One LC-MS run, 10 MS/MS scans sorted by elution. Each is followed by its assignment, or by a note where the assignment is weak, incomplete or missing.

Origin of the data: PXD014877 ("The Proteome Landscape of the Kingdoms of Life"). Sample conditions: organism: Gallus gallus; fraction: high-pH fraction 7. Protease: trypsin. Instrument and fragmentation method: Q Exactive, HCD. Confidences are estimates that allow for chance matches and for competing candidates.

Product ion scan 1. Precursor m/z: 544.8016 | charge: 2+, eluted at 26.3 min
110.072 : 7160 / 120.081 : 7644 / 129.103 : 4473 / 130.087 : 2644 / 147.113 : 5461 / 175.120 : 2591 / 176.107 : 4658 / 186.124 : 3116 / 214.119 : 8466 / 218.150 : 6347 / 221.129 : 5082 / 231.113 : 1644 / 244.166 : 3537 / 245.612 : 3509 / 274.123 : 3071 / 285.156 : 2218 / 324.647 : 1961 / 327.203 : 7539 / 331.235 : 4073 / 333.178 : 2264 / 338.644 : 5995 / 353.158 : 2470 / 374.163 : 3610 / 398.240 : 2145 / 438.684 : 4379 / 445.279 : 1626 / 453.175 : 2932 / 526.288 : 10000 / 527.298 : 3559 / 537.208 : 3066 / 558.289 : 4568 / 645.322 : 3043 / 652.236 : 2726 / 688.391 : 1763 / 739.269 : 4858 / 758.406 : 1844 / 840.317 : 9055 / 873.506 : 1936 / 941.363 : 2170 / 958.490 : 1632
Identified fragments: 218.150: y2 | 147.113: y1 | 129.103: y1-H2O | 130.087: y1-NH3 | 873.506: y7 | 688.391: y6
Peptide call: SQK[+57.0215]LVEEAK (40%)

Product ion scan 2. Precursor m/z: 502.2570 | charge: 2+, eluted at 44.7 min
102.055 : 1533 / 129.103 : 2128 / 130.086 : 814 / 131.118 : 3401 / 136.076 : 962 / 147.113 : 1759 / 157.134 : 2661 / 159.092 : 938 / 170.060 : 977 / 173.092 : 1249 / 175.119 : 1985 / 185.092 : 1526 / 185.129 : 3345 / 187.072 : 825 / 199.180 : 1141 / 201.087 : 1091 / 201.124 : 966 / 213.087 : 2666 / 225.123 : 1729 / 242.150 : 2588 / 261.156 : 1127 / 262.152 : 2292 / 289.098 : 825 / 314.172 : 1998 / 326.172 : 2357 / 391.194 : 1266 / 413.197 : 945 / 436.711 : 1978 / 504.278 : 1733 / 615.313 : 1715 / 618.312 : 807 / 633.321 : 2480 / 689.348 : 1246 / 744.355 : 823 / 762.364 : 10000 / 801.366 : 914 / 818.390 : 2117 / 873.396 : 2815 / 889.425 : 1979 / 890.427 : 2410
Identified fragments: 185.129: b2 | 157.134: a2 | 129.103: y1-H2O | 818.390: y7 | 314.172: b3 | 889.425: y8 | 147.113: y1 | 102.055: immonium E | 689.348: y6 | 261.156: y2 | 801.366: y7-NH3 | 130.086: y1-NH3 | 618.312: y5
Peptide call: IAEALDENK picked at isotope +1 (90%)
Probably co-isolated: LQEELESR (2+), giving 175.119: y1 | 242.150: b2 | 262.152: y2 | 391.194: y3 | 504.278: y4 | 633.321: y5 | 762.364: y6 | 890.427: y7

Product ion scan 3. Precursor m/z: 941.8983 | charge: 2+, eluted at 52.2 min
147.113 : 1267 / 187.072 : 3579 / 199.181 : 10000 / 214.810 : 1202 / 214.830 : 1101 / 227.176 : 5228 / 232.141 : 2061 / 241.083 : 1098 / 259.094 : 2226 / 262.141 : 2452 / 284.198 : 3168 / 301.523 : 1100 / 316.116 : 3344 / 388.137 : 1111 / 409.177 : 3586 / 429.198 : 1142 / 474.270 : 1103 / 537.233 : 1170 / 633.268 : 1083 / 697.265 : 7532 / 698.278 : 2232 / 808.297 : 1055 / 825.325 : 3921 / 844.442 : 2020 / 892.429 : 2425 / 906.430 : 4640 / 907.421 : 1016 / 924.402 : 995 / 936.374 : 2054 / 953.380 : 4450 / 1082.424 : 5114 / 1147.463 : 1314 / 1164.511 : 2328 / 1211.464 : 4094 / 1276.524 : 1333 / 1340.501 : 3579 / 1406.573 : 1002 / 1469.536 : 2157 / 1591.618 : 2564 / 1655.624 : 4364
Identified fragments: 199.181: a2 | 697.265: y5 | 227.176: b2 | 1082.424: y8 | 953.380: y7 | 1655.624: y13 | 1211.464: y9 | 825.325: y6 | 409.177: y3 | 187.072: int(GE) | 1340.501: y10 | 316.116: int(GEE) | 284.198: b3 | 1591.618: y13-CH4SO | 262.141: y2 | 259.094: int(EE) | 1469.536: y11 | 1147.463: y9-CH4SO | 147.113: y1 | 537.233: y4 | 429.198: int(LGEE) | 388.137: int(EEE) | 241.083: int(EE-H2O) | 633.268: y5-CH4SO | 808.297: y6-NH3
Peptide call: ILGEEEEEQQC[+57.0215]QM[+15.9949]DK picked at isotope +1 (99%)

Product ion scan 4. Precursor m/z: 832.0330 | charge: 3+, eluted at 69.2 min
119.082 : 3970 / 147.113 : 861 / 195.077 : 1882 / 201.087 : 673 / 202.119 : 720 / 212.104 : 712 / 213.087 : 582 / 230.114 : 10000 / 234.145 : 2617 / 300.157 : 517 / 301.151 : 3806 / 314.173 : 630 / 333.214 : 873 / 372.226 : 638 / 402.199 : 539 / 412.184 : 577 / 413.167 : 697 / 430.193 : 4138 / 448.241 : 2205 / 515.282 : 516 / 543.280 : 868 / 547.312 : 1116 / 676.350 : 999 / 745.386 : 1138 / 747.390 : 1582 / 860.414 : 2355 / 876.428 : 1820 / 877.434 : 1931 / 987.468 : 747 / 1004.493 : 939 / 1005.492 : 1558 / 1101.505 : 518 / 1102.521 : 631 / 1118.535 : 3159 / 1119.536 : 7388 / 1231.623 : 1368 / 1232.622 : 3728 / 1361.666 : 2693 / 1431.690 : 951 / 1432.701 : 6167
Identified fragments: 860.414: y9 | 745.386: y8 | 147.113: y1 | 372.226: y4
Peptide call: ISEN[+0.9840]LQTESDEGDDVDGSTQGPAK picked at isotope +1 (30%); or ISENLQTESDEGDDVDGSTQGPAK picked at isotope +2 (15%); or ISENLQ[+0.9840]TESDEGDDVDGSTQGPAK picked at isotope +1 (10%)
The 1 Da shift has two readings: isotope or deamidation.

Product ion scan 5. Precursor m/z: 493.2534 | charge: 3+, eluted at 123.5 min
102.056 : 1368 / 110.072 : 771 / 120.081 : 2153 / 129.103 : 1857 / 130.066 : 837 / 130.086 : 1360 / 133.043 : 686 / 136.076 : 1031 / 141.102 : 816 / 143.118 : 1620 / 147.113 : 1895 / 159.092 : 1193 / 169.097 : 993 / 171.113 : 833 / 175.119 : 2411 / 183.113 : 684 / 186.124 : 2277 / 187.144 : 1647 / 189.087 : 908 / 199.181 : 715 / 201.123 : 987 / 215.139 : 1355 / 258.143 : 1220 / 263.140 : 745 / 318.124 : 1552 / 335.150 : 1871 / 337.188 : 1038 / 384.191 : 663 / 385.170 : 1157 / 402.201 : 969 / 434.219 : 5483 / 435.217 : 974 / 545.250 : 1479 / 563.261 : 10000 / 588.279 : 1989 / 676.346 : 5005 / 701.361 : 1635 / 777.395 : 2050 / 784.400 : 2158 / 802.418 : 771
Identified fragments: 563.261: y4 | 434.219: y3 | 676.346: y5 | 175.119: y1 | 784.400: b6-H2O | 777.395: y6 | 588.279: b4 | 335.150: y2 | 187.144: int(LT-CO) | 701.361: b5 | 318.124: y2-NH3 | 545.250: y4-H2O | 102.056: immonium E | 215.139: int(LT) | 159.092: immonium W | 385.170: b3-NH3 | 402.201: b3 | 189.087: a2 | 802.418: b6 | 133.043: immonium C(cam) | 384.191: b3-H2O
Peptide call: DTK[+57.0215]WLTLEVC[+57.0215]R (45%); or [+57.0215]-DTKWLTLEVC[+57.0215]R (25%)
Positional isomers that this scan does not fully resolve.

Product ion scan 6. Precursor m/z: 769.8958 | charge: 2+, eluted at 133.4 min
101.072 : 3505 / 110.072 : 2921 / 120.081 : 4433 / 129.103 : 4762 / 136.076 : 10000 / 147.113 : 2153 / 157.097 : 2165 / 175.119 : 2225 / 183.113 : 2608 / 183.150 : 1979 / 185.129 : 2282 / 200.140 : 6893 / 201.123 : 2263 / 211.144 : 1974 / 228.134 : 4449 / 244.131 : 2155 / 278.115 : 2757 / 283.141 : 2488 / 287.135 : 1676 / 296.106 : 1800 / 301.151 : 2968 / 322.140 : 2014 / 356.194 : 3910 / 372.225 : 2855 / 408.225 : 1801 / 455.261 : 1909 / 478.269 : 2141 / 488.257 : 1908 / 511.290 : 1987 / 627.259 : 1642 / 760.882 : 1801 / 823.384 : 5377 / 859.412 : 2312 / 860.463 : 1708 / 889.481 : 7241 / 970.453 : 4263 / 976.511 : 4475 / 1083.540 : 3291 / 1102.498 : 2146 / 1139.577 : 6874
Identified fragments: 136.076: immonium Y | 889.481: y8 | 200.140: y2-H2O | 1139.577: y10 | 129.103: a2 | 976.511: y9 | 301.151: b4 | 283.141: b4-H2O | 201.123: y2-NH3 | 157.097: b2 | 244.131: b3 | 147.113: y1 | 408.225: y3
Peptide call: GVSGVYSPGDLVW[+3.9949]AK (90%)

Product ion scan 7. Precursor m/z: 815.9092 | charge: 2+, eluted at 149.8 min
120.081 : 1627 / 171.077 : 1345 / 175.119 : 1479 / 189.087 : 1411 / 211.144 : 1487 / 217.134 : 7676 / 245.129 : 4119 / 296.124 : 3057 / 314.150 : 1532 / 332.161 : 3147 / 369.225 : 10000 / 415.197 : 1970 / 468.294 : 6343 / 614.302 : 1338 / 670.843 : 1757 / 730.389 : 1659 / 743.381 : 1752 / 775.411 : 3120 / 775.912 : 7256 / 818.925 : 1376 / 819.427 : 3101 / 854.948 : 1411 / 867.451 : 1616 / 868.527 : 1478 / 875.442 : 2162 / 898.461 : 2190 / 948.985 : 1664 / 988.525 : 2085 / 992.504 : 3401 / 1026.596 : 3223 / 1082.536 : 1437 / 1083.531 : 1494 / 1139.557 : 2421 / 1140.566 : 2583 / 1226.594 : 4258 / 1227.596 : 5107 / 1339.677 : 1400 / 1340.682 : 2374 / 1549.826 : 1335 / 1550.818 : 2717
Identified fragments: 898.461: b9 | 875.442: y8 | 988.525: y9
Peptide call: AEVDDILAAVRPTTC[+57.0215] (60%)

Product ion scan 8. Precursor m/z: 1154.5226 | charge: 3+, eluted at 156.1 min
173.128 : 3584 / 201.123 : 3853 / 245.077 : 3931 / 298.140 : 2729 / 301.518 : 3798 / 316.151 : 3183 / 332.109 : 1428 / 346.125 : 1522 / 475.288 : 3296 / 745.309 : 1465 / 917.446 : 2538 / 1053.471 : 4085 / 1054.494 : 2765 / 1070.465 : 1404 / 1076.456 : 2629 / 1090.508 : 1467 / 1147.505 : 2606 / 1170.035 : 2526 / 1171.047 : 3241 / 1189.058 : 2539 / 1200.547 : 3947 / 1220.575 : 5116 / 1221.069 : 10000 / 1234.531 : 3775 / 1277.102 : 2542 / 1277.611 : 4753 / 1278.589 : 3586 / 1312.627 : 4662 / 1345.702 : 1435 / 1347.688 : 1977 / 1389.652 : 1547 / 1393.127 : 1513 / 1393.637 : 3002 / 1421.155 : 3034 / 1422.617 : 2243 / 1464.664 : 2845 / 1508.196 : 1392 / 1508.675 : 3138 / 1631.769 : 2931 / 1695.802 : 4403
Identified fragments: 1221.069: y22++ M+1 | 1220.575: y22++ | 1277.611: y23++ M+1 | 1312.627: y24++ | 1695.802: y16 | 1053.471: y10 | 1200.547: y11 | 245.077: int(DE) | 201.123: b2 | 173.128: a2 | 475.288: y4 | 316.151: b3 | 1421.155: y26++ | 1464.664: y27++ | 1054.494: y19++ | 298.140: b3-H2O | 1277.102: y23++ | 1170.035: y21++ | 346.125: int(TDE) | 332.109: int(DES) | 1508.196: y28++
Peptide call: VTDESSGC[+57.0215]ALTC[+57.0215]AQFHPDGLIFGTGTM[+15.9949]DSQIK picked at isotope +2 (90%)

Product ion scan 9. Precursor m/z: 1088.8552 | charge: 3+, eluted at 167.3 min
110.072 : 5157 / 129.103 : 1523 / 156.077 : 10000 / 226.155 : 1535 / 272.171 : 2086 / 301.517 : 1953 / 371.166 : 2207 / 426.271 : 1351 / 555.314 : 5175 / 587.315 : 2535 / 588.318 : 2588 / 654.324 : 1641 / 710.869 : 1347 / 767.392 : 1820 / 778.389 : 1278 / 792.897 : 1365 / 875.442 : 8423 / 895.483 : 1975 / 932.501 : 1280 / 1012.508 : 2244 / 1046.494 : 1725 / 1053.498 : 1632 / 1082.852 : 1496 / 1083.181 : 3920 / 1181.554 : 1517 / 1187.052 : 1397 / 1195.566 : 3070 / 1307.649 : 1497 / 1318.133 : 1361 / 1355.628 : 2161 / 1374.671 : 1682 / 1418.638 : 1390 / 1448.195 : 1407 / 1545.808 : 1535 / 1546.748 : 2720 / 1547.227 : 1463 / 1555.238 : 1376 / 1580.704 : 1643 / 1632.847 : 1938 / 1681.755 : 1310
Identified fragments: 156.077: y1 | 875.442: y7 | 555.314: b5 | 110.072: immonium H | 1083.181: parent-NH3+++ | 1195.566: b20++ | 1546.748: b26-NH3++ | 1012.508: y8 | 371.166: y3 | 1355.628: y22++ | 895.483: b8 | 767.392: b7 | 1580.704: y12 | 654.324: b12++ | 1053.498: b18++ | 226.155: b2 | 1307.649: b12 | 1082.852: parent-H2O+++ | 1187.052: b20-NH3++ | 1555.238: b26++ | 426.271: b4 | 710.869: b13++ | 1681.755: y13 | 778.389: y6
Peptide call: KPSLEPDKPAEDIYTYEEFHPFLFSQH (99%)

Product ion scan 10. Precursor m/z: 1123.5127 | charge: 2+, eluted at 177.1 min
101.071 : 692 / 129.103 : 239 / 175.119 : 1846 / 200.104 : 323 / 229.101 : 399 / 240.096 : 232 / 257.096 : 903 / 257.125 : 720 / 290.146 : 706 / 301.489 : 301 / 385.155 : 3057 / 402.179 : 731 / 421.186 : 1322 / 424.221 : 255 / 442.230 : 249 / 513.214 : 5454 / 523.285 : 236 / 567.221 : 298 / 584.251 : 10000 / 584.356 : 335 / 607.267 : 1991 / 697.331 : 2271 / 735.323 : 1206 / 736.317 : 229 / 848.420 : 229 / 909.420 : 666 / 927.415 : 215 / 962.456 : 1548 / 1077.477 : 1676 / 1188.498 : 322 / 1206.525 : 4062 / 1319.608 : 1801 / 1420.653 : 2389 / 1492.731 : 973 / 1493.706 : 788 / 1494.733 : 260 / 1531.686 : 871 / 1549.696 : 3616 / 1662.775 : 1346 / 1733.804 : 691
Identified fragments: 584.251: b5 | 513.214: b4 | 1206.525: y9 | 1549.696: y12 | 385.155: b3 | 1420.653: y11 | 697.331: b6 | 607.267: y4 | 175.119: y1 | 1319.608: y10 | 1077.477: y8 | 962.456: y7 | 1662.775: y13 | 421.186: y3 | 735.323: y5 | 257.096: b2 | 1531.686: y12-H2O | 1493.706: b13-H2O | 257.125: int(QQ) | 290.146: y2 | 101.071: immonium Q | 1733.804: y14 | 909.420: b8-H2O | 229.101: a2 | 200.104: int(QA) | 1188.498: y9-H2O | 567.221: b5-NH3 | 442.230: int(QAIE) | 927.415: b8
Peptide call: C[+39.9949]IQQAIETIEDNIQWMDR (75%)